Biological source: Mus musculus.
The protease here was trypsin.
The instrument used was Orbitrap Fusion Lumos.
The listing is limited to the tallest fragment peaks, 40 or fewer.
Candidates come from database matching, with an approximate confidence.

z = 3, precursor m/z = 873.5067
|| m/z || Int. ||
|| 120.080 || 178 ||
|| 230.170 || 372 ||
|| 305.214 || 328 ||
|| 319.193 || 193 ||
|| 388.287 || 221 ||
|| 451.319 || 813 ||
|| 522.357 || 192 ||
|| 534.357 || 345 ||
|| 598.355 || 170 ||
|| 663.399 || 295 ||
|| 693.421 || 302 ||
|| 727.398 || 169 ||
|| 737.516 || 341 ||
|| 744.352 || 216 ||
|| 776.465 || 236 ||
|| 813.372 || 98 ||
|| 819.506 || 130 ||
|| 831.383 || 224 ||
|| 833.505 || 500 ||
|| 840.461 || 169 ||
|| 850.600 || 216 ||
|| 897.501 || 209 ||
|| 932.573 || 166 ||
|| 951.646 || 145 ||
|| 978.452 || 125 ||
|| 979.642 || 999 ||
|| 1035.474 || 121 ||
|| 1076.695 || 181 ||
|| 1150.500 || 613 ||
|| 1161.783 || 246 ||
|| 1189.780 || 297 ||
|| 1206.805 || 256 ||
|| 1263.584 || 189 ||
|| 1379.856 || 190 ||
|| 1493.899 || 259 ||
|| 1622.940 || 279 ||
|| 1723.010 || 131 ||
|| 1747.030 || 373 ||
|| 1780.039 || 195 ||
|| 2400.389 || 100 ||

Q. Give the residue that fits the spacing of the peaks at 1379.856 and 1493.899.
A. The spacing comes out at 114.043. That corresponds to asparagine (N), residue mass 114.043.

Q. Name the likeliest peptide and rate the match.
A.
1) (+304.21)-K(+304.21)LEPIW(+3.99)NEVGLEM(+15.99)K(+304.21), highly likely

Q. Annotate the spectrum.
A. cleaved tag = 305.214 | y1 = 451.319 | y2-CH4SO = 534.357 | y2 = 598.355 | y3-CH4SO = 663.399 | y3 = 727.398 | b1 = 737.516 | y5-CH4SO = 833.505 | b2 = 850.600 | y5 = 897.501 | y6-CH4SO = 932.573 | a3 = 951.646 | b3 = 979.642 | b4 = 1076.695 | a5 = 1161.783 | b5 = 1189.780 | b6 = 1379.856 | b7 = 1493.899 | b8 = 1622.940

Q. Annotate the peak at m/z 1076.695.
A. That's b4 at m/z 1076.695, in other words the first 4 residues (KLEP), charge 1+.

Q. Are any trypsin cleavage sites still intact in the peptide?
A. Total missed: 1 (after K1).

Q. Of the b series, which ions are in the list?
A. b1, b2, b3, b4, b5, b6, b7 and b8.